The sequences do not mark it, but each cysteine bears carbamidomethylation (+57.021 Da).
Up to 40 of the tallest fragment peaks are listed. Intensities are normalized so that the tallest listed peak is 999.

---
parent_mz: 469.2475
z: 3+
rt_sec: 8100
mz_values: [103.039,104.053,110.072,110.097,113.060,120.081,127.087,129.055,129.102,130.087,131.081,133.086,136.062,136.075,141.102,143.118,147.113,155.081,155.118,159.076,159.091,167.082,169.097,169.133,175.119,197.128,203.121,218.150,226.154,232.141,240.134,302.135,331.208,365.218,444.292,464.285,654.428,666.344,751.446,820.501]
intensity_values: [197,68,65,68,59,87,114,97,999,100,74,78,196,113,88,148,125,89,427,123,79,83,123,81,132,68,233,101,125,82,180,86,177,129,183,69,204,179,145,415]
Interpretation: VMEKPS(ph)PLLVGR
P(correct): 99%
PTMs: phosphorylation on S6
Chemical formula: C59H105N16O19PS
Monoisotopic mass: 1404.7200 Da
Precursor mass error: +0.5 ppm
Backbone bonds with an ion: 5 of 11
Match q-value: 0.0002
Residues whose order the peaks leave open: V1-S6, P7-L8
Fragment ions:
104.053 imm. M
175.119 y1
203.121 a2
232.141 y2
331.208 y3
444.292 y4
654.428 y6
820.501 y8-H3PO4

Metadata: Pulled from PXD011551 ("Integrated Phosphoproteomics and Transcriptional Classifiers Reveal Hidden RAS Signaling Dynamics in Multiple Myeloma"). The material is from Homo sapiens. Phosphoproteomics of human multiple myeloma cell lines to study RAS-related signaling. Here two lines, MM.1S and AMO-1, are profiled in three biological replicates each, label-free. The peptides result from digestion with trypsin. Run on Q Exactive Plus, fragmented with HCD.